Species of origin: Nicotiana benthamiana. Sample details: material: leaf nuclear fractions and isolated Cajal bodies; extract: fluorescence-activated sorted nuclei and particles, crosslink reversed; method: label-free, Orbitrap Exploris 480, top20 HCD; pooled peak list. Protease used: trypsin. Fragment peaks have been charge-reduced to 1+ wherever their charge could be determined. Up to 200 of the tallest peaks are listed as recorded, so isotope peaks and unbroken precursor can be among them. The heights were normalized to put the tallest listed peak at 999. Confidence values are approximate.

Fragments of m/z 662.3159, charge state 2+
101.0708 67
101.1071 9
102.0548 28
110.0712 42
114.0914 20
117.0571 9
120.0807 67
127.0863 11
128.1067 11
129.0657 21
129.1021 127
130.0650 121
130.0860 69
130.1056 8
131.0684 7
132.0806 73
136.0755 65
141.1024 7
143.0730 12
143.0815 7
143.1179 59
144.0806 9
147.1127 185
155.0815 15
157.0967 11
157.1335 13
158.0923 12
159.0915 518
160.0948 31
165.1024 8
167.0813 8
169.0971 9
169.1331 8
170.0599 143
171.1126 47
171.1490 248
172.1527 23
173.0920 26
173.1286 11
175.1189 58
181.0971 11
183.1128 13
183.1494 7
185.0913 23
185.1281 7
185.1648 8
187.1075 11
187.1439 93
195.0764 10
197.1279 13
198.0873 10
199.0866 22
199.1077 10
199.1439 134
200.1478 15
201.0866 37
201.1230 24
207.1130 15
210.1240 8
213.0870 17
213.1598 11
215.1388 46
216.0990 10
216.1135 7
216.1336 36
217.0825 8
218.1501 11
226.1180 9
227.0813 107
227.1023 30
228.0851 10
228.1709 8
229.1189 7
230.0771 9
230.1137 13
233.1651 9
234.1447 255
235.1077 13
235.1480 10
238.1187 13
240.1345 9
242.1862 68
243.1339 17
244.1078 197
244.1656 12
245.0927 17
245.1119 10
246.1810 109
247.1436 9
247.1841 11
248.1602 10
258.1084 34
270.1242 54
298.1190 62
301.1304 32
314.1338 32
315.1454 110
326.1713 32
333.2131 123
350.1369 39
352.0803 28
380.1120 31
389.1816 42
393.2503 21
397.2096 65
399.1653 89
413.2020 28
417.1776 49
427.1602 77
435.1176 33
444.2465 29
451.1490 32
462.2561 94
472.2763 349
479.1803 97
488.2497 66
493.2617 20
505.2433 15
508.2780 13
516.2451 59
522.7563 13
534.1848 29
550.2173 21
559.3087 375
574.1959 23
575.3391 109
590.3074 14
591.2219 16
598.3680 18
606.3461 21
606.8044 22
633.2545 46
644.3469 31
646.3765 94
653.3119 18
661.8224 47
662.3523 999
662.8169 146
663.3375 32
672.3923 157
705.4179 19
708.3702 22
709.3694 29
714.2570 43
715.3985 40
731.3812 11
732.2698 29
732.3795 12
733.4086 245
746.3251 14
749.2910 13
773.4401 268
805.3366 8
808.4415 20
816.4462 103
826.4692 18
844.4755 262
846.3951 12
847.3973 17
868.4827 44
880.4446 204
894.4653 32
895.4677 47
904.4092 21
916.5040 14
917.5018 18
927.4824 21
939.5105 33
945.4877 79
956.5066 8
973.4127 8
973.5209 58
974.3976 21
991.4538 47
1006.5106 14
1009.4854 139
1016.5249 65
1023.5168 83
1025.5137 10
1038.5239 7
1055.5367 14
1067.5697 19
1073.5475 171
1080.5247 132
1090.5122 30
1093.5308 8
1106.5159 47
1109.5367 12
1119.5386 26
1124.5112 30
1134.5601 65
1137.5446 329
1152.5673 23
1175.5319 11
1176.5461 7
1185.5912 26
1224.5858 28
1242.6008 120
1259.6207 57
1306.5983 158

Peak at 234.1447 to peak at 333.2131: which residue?
The gap equals 99.0684 and corresponds to valine (V), which has a residue mass of 99.0684.

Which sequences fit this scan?
WGAEM[+15.9949]SALEVSK (confidence 0.99)

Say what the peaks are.
- immonium K, 101.1071
- immonium E, 102.0548
- y1-H2O, 129.1021
- y1-NH3, 130.0860
- y1-H2O iso1, 130.1056
- y1, 147.1127
- immonium W, 159.0915
- immonium W iso1, 160.0948
- a2, 216.1135
- y2-H2O, 216.1336
- y2, 234.1447
- y2 iso1, 235.1480
- b2, 244.1078
- b2 iso1, 245.1119
- GAE internal, 258.1084
- b3, 315.1454
- y3, 333.2131
- y4-H2O, 444.2465
- y4, 462.2561
- y9^2, 505.2433
- y5, 575.3391
- b5, 591.2219
- y6, 646.3765
- p-H2O^2, 653.3119
- y7-H2O, 715.3985
- y7, 733.4086
- b7, 749.2910
- y8-CH4SO, 816.4462
- y8, 880.4446
- y9-CH4SO, 945.4877
- b9-H2O, 973.4127
- y9, 1009.4854
- y10-CH4SO, 1016.5249
- y11-CH4SO, 1073.5475
- y10, 1080.5247
- y11-H2O, 1119.5386
- y11, 1137.5446

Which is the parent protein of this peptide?
Nuclear-pore anchor (LOC104243124, A0A1U7XX72, Nicotiana sylvestris), residues 1129 to 1140 (other genes whose proteins hold it: 3).

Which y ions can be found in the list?
y1, y2, y3, y4, y5, y6, y7, y8, y9, y10 and y11.

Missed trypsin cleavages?
It has none.

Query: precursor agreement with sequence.
Since the calculated m/z is 662.3161, the error works out to -0.3 ppm.